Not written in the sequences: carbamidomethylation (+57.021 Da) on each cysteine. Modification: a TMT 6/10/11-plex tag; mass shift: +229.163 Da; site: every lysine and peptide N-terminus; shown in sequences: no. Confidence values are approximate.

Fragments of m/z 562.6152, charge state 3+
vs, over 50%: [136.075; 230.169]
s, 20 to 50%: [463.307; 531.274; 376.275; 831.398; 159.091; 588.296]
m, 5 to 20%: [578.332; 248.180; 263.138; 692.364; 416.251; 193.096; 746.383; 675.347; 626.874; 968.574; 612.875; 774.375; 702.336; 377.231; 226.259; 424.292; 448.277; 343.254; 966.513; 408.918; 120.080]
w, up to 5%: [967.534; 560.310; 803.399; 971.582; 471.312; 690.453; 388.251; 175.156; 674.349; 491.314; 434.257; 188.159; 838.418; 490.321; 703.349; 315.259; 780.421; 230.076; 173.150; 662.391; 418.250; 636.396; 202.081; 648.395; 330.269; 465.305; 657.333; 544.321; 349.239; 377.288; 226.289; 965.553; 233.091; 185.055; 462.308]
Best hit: WN(deam)GWGYNDSK, high
Modifications: deamidation on N2 | Calculated monoisotopic mass: 1684.8251 Da | Intensity explained: 62% | Bond coverage: 8 of 9 | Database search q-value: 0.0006 | Residues whose order the peaks leave open: Y6-N7
Ions assigned:
immonium Y	136.08
whole tag	230.17
y2	463.31
b2	531.27
y1	376.28
b5	831.40
immonium W	159.09
b3	588.30
y3	578.33
b1	416.25
a4	746.38
y4-NH3	675.35
b4	774.38
a5	803.40
a1	388.25
y5-NH3	838.42
internal-ND	230.08
internal-ND-CO	202.08

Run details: Sample: Homo sapiens. Recorded for this sample: strain: SaOS-2; material: osteosarcoma cells; tmt mix: MST4 overexpression and empty vector control, three replicates each. Digestion protease: trypsin. For these measurements the instrument was Orbitrap Fusion and fragmentation was done by HCD.